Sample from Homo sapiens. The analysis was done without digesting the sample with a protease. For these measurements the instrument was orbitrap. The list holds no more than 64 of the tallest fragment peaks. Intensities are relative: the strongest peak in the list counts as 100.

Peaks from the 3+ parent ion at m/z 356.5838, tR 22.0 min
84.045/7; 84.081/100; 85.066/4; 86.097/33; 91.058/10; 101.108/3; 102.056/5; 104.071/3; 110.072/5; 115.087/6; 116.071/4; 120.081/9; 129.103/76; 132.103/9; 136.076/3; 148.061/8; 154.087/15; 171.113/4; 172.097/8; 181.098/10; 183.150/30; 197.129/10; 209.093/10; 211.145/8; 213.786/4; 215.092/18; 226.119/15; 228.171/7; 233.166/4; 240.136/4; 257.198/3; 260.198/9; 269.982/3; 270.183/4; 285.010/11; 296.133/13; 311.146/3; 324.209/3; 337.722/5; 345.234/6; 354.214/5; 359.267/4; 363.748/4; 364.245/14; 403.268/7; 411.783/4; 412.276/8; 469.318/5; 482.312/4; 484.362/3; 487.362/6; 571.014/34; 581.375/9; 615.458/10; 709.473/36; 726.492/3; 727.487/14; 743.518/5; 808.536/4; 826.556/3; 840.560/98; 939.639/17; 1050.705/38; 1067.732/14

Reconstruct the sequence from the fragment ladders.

Precursor m/z 356.5838 at 3+ works out to 1066.730 Da neutral mass.

The y series is read from the C-terminus and starts from water plus a proton (19.018):
y1 132.103: +113.085 = L/I
y2 260.198: +128.095 = K
y3 359.267: +99.069 = V
y4 487.362: +128.095 = K
y5 615.458: +128.096 = K
y6 743.518: +128.060 = Q
y8 939.639: +196.121 = possibly P + V (order not shown)
Intact peptide (MH+) less the final y ion: 128.10 = K

b ions in order from the N-terminus, measured from a proton (1.007):
b2 228.171: +227.164 = possibly K + V (order not shown)
b? 581.375: +353.204 = a stretch of undetermined residues
b? 709.473: +128.098 = K
b? 808.536: +99.063 = V
Subtract the last b ion from the whole peptide (MH+, less water): 241.19 = possibly K + L/I (order not shown)

From b 228.171, y 939.639 and the neutral mass: 99.07 = V
From b 228.171, y 743.518 and the neutral mass: 97.06 = P

The peptide in the match is KVPQKKVKL, at 1066.723 Da by calculation. The steps do not tell L from I, so the letters chosen there are not shown by the ladders.

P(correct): 0.99
Peaks accounted for:
* 132.10 = y1
* 260.20 = y2
* 359.27 = y3
* 487.36 = y4
* 615.46 = y5
* 743.52 = y6
* 939.64 = y8
* 228.17 = b2
* 581.38 = b5
* 709.47 = b6
* 808.54 = b7
* 726.49 = y6-NH3
* 363.75 = y6-NH3^2
* 412.28 = y7-NH3^2
* 211.15 = b2-NH3
* 101.11 = a1
* 1067.73 = precursor
* 354.21 = int. PQK
* 482.31 = int. PQKK
* 484.36 = int. KKVK
* 84.05 = imm. Q-NH3
* 84.08 = imm. K-NH3
* 86.10 = imm. L/I